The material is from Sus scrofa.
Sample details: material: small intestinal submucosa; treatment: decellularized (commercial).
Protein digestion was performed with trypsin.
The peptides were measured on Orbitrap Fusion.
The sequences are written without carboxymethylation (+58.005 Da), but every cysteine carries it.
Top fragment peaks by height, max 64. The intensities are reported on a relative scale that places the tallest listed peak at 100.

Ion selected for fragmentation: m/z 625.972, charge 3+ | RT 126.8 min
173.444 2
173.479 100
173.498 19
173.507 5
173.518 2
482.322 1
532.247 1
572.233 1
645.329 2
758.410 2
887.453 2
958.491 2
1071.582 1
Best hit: TP(ox)M(ox)GLLLEALGQEQEAGS
Reliability: long shot
What each peak is: 532.247 (b5) | 645.329 (b6) | 758.410 (b7) | 887.453 (b8) | 958.491 (b9) | 1071.582 (b10)